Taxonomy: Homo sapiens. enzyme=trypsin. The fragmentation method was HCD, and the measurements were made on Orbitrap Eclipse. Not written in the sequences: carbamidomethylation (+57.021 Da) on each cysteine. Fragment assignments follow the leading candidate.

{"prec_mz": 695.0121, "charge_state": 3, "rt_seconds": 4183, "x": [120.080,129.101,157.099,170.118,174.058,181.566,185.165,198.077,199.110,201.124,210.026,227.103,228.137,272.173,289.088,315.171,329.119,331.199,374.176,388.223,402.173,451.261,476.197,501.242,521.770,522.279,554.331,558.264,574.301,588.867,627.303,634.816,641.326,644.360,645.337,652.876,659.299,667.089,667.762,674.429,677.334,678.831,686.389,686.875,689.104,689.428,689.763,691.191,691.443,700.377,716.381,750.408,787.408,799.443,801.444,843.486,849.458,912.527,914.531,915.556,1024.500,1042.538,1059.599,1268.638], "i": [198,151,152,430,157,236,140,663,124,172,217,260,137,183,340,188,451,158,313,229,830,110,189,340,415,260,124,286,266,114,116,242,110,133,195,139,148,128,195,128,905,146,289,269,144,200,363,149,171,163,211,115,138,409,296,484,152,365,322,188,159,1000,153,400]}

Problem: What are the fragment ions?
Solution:
331.199 y_3 +PSK
388.223 y_4 +G
574.301 y_5 +W
645.337 y_6 +A
716.381 y_7 +A
787.408 y_8 +A
1042.538 y_11 +PGT
521.770 y_11++
1268.638 y_13 +PE
634.816 y_13++
174.058 b_1 +[Acetyl]-M
289.088 b_2 +D
402.173 b_3 +L
501.242 b_4 +V
558.264 b_5 +G
129.101 y_1-H2O
157.099 y_3-H2O++
374.176 a_3
228.137 internal GVA

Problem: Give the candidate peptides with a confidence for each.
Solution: [Acetyl]-MDLVGVASPEPGTAAAWGPSK (almost certain)